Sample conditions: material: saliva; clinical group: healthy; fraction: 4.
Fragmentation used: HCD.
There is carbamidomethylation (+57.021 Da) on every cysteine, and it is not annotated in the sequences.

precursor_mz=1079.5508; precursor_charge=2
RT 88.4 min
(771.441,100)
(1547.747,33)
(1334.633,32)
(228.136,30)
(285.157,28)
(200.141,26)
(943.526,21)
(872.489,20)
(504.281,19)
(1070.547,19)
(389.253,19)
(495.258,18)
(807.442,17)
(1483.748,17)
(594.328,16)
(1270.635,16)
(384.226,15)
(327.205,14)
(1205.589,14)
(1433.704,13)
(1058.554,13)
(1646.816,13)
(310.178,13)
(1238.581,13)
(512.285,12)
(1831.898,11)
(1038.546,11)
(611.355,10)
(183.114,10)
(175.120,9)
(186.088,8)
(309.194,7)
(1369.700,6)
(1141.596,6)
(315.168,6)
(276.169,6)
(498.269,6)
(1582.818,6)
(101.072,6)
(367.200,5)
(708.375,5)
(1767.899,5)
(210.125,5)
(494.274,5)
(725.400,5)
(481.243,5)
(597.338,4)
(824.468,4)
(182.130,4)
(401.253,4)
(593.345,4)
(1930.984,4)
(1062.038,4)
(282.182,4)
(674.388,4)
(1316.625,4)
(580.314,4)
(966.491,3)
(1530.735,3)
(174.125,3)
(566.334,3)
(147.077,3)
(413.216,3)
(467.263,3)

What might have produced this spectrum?
QVVGQVNVEM[Oxidation]DATPGIDLTR
Confidence: almost certain

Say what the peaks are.
771.441 y7; 1547.747 y14; 1334.633 y12; 228.136 b2; 285.157 VGQ internal; 200.141 a2; 943.526 y9; 872.489 y8; 504.281 y4; 1070.547 precursor-H2O++; 389.253 y3; 495.258 b5-NH3; 807.442 b8-NH3; 1483.748 y14-CH4SO; 594.328 b6-NH3; 1270.635 y12-CH4SO; 384.226 b4; 327.205 b3; 1205.589 y11; 1433.704 y13; 1058.554 y10; 1646.816 y15; 310.178 b3-NH3; 512.285 b5; 1831.898 y17; 611.355 b6; 175.120 y1; 186.088 GQ internal; 309.194 b3-H2O; 1369.700 y13-CH4SO; 1141.596 y11-CH4SO; 276.169 y2; 1582.818 y15-CH4SO; 101.072 a1; 367.200 b4-NH3; 708.375 b7-NH3; 1767.899 y17-CH4SO; 210.125 b2-H2O; 494.274 b5-H2O; 725.400 b7; 824.468 b8; 593.345 b6-H2O; 674.388 y6; 1316.625 y12-H2O

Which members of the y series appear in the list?
y1, y2, y3, y4, y6, y7, y8, y9, y10, y11, y12, y13, y14, y15 and y17.

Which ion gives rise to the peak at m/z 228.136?
mz=228.136; ion=b2; description=the first 2 residues (QV), charge 1+